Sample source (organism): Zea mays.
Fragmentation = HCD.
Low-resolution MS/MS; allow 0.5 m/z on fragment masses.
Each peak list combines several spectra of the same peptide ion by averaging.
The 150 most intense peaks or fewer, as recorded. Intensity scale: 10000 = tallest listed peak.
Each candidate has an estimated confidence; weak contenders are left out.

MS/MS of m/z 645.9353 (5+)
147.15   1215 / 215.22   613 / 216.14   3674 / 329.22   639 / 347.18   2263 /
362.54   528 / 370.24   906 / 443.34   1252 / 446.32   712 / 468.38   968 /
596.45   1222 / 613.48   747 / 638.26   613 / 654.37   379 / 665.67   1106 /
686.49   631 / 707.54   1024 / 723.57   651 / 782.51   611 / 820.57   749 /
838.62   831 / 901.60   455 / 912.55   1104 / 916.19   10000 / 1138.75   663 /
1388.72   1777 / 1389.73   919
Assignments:
y1 +K 147.15
y8 912.55
y12 1388.72
y16^2 916.19
y20^2 1138.75
b4 468.38
b5 +Q 596.45
b16^3 613.48
b6-NH3 707.54
b7-NH3 820.57
y12 M+1 1389.73
Leading candidate: LLLQQQLLSQMVPHAHPNQHTDDSYALK - 0.90
Modifications: none | Backbone bonds with an ion: 7 of 27 | Order not shown by the fragments: L1-Q4, Q6-L8, S9-V12, P13-H16, P17-H20, T21-L27